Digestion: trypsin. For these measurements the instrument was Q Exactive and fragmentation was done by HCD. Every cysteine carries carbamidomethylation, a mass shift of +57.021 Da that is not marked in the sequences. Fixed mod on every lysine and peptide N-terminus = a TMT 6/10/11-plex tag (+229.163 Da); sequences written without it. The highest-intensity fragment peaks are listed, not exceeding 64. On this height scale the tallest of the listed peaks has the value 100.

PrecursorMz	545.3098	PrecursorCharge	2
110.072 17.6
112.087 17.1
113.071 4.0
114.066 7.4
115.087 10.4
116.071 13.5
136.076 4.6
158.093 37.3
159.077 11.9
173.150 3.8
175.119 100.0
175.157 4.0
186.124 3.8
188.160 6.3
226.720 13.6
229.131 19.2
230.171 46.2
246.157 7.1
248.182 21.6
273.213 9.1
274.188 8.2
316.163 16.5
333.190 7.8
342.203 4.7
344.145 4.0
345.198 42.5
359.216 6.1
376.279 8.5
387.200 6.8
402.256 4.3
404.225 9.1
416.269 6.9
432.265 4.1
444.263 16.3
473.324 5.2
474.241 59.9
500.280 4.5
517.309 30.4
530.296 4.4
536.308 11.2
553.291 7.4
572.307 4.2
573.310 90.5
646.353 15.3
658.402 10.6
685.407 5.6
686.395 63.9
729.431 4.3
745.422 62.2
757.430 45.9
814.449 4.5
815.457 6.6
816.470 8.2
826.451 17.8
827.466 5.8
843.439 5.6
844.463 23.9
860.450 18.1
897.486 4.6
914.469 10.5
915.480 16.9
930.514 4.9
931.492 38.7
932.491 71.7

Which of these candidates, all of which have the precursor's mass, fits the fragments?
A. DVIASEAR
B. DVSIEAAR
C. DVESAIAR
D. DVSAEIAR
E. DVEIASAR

Answer: E

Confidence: good, 90%
Fragment annotation: 112.087 is imm R-NH3, 158.093 is y1-NH3, 159.077 is int(AS), 175.119 is y1, 229.131 is y2-NH3, 230.171 is intact tag, 246.157 is y2, 316.163 is y3-NH3, 333.190 is y3, 342.203 is int(VEI), 345.198 is b1, 387.200 is y4-NH3, 404.225 is y4, 416.269 is a2, 444.263 is b2, 500.280 is y5-NH3, 517.309 is y5, 536.308 is parent-H2O(2+), 573.310 is b3, 646.353 is y6, 658.402 is a4, 686.395 is b4, 729.431 is a5, 745.422 is y7, 757.430 is b5, 816.470 is a6, 826.451 is b6-H2O, 827.466 is b6-H2O isotope, 844.463 is b6, 897.486 is b7-H2O